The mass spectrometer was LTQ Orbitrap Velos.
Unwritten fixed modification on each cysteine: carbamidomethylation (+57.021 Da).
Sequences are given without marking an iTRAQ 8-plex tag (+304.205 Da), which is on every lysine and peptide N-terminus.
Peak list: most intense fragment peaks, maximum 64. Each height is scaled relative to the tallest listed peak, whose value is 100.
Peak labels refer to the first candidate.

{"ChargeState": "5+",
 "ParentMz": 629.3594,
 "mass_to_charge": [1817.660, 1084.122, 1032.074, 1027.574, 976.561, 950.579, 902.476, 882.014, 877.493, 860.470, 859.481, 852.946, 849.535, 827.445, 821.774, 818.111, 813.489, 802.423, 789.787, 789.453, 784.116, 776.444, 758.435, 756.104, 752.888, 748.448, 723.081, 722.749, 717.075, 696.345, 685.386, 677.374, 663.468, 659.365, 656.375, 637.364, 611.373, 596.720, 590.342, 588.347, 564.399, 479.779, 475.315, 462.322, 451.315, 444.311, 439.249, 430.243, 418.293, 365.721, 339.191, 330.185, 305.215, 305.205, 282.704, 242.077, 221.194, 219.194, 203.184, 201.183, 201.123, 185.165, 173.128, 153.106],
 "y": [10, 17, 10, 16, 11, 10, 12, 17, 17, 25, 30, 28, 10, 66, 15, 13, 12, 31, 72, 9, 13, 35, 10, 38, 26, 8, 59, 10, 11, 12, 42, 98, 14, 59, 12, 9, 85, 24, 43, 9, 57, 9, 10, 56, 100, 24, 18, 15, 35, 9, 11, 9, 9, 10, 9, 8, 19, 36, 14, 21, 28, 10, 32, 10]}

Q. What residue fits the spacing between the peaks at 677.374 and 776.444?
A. Observed difference: 99.070. Matching residue: valine (V). Residue mass: 99.068.

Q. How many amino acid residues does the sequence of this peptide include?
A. Residues: 21.

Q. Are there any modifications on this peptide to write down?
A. None to report.

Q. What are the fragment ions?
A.
451.315 → y1 +K
564.399 → y2 +L
282.704 → y2++
663.468 → y3 +V
849.535 → y5 +GE
950.579 → y6 +T
813.489 → y9++ +KNE
882.014 → y10++ +H
588.347 → y10+++
637.364 → y11+++ +F
656.375 → y12+++ +G
1027.574 → y13++ +S
685.386 → y13+++
1084.122 → y14++ +I
723.081 → y14+++
756.104 → y15+++ +V
789.787 → y16+++ +T
418.293 → b1 +I
475.315 → b2 +G
590.342 → b3 +D
677.374 → b4 +S
776.444 → b5 +V
877.493 → b6 +T
976.561 → b7 +V
827.445 → b18+++
860.470 → b19+++ +V
659.365 → b4-H2O
758.435 → b5-H2O
859.481 → b6-H2O
748.448 → a5
173.128 → VT-CO internal
201.123 → VT internal
305.215 → intact tag

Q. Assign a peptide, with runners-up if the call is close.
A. IGDSVTVISGFHKNETGEVLK
Estimated probability: 99%

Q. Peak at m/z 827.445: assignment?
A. m/z 827.445 is identified as b18+++, representing the first 18 residues (IGDSVTVISGFHKNETGE), charge 3+.

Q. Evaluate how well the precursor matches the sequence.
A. The deviation from the calculated m/z of 629.3633 is -6.2 ppm.